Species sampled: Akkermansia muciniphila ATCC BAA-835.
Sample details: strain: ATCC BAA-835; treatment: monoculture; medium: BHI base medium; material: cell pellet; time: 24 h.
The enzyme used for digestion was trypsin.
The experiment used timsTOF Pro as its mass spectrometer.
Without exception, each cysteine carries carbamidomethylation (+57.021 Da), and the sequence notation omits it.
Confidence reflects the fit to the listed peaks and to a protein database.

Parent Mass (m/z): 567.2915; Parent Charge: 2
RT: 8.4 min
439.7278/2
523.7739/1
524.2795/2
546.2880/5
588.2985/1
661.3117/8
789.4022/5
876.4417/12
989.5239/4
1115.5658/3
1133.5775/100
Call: SGLSKDEIER (very strong, 99%)
Modified residues: none; Elemental formula: C46H80N14O19; Calculated monoisotopic mass: 1132.5724 Da; Mass error: -3.5 ppm; Explained intensity: 95%; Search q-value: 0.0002; Observed mass: 1132.568 Da; Specificity: one end was not made by the enzyme; Residues the ladder does not order: E7-R10
Peak identities:
439.7278/2 ?
523.7739/1 y(9)^2
524.2795/2 ?
546.2880/5 y(4)
588.2985/1 b(6)
661.3117/8 y(5)
789.4022/5 y(6)
876.4417/12 y(7)
989.5239/4 y(8)
1115.5658/3 ?
1133.5775/100 prec